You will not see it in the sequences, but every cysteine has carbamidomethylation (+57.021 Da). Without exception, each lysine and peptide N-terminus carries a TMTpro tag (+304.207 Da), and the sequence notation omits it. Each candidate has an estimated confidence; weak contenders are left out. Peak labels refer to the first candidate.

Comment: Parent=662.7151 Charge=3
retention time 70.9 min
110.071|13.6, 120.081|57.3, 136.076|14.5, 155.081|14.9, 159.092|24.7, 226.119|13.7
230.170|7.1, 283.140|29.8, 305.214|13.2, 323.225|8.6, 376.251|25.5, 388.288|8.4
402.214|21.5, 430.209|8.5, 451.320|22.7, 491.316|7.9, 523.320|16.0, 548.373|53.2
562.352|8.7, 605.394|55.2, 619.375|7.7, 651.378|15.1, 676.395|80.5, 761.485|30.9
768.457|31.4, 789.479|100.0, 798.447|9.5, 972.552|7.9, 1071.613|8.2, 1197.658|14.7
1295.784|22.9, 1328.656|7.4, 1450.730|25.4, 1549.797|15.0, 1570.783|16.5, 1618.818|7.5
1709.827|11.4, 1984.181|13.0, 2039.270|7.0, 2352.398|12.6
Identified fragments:
120.081,imm F
136.076,imm Y
155.081,int PG
226.119,int PGA
283.140,int PGAG
305.214,whole tag
430.209,int PGAGF
451.320,y1+
491.316,b2+
548.373,y2+
562.352,b3+
605.394,y3+
619.375,b4+
676.395,b5+
761.485,a6+
768.457,y4+
789.479,b6+
972.552,y6+
1071.613,b10+
1197.658,y9+
Best hit: SVAGGIPGAGFYGPK
Match probability: 99%
Modifications: only the fixed ones | Elemental formula: C80[13C]14H146N18[15N]4O24 | Monoisotopic mass: 1985.1231 Da | Explained intensity: 67% | Cleavages seen: 11 of 14 | Taxon: Rattus norvegicus | Observed mass: 1985.123 Da

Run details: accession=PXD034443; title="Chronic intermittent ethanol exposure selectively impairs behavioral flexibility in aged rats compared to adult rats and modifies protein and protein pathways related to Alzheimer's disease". organism=Rattus norvegicus. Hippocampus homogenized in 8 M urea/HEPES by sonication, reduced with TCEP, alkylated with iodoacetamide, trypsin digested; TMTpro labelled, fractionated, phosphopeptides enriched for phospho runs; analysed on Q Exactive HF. Experimental condition: material: hippocampus; time: aged (70 weeks old at start); tmt mix: ethanol gavage and water gavage rats; fraction: 14. The digesting enzyme was trypsin. Mass spectrometer used: Q Exactive HF.